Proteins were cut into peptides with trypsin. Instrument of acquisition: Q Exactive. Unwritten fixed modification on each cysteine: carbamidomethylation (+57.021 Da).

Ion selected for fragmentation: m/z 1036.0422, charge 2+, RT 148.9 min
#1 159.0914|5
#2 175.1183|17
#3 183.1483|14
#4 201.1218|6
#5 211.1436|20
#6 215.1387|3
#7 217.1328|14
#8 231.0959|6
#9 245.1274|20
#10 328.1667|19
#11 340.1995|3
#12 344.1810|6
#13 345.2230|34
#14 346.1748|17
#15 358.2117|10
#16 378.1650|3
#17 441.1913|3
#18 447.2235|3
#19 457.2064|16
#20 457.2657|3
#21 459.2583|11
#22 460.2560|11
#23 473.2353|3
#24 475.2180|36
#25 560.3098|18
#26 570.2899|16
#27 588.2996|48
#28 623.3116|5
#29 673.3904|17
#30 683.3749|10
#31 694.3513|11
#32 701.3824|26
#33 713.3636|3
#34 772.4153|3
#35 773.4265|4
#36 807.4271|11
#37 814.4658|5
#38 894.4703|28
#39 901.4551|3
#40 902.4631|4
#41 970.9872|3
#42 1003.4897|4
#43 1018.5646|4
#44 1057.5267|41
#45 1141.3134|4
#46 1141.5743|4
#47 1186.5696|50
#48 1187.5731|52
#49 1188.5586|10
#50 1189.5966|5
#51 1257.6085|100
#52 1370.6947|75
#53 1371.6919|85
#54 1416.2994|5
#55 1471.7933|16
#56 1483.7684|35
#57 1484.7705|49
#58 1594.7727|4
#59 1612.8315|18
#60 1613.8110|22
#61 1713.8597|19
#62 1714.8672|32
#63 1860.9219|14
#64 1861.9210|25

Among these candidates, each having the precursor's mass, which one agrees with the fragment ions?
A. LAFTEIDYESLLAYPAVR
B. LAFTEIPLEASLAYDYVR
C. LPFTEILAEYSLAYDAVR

LPFTEILAEYSLAYDAVR, labeled C.

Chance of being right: 0.99
Assignments:
m/z 1257.61: y11
m/z 1371.69: y12 13C
m/z 1370.69: y12
m/z 1187.57: y10 13C
m/z 1186.57: y10
m/z 1484.77: y13 13C
m/z 588.30: b5
m/z 1057.53: y9
m/z 475.22: internal-PFTE
m/z 1483.77: y13
m/z 345.22: y3
m/z 1714.87: y15 13C
m/z 894.47: y8
m/z 701.38: b6
m/z 1861.92: y16 13C
m/z 211.14: b2
m/z 245.13: internal-PF
m/z 328.17: internal-PFT-18
m/z 1713.86: y15
m/z 560.31: a5
m/z 1612.83: y14
m/z 175.12: y1
m/z 346.17: internal-PFT
m/z 673.39: a6
m/z 570.29: b5-18
m/z 1860.92: y16
m/z 183.15: a2
m/z 217.13: internal-PF-28
m/z 460.26: y4
m/z 807.43: y7
m/z 459.26: b4
m/z 694.35: y6
m/z 683.37: b6-18
m/z 358.21: b3
m/z 344.18: internal-TEI
m/z 231.10: internal-TE
m/z 201.12: internal-SL
m/z 814.47: b7
m/z 623.31: y5
m/z 970.99: y17-17(2+)
m/z 378.17: internal-FTE
m/z 340.20: b3-18
m/z 457.27: internal-TEIL